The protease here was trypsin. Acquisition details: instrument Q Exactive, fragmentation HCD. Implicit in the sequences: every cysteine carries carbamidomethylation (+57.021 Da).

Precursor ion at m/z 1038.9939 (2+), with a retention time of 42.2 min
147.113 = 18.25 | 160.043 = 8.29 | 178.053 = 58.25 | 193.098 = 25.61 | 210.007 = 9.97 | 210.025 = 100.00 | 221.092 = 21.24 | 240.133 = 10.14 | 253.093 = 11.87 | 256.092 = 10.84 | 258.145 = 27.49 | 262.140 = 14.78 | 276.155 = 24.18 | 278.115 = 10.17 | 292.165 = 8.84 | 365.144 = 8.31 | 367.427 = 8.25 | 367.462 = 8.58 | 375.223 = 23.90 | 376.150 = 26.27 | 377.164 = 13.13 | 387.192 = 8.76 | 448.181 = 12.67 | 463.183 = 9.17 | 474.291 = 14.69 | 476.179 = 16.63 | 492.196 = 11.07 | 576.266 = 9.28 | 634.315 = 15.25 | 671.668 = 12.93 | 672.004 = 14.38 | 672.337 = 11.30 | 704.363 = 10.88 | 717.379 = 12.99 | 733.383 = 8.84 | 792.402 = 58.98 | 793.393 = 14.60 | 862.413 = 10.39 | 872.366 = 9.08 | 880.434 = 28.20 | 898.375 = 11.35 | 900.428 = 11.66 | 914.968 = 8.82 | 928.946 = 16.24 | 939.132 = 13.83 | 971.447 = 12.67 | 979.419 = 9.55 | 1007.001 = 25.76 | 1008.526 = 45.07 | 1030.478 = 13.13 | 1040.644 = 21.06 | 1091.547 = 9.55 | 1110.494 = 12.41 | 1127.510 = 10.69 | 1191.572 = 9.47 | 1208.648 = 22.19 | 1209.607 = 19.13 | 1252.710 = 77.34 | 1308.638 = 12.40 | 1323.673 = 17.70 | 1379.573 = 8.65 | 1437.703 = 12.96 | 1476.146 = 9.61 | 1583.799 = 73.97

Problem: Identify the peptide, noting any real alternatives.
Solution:
* GYGSEPYDSIKYNEVVEK	confident, 99%

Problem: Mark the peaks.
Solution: 1583.80: y13, 792.40: y13++, 1008.53: y8, 880.43: y7, 258.15: y2-H2O, 376.15: PYD internal, 193.10: a2, 276.16: y2, 375.22: y3, 1208.65: y10, 221.09: b2, 147.11: y1, 1323.67: y11, 476.18: b5-H2O, 928.95: y16++, 474.29: y4, 1030.48: precursor-NH3++, 717.38: y6, 900.43: y15++, 704.36: PYDSIK internal, 278.12: b3, 576.27: PYDSI internal, 463.18: PYDS internal, 292.17: KY internal, 365.14: b4

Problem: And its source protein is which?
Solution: (thale cress) hypothetical protein (AT9943_LOCUS17021, A0A7G2F1H0), residues 126 to 143 (not unique: other genes encoding it, 2).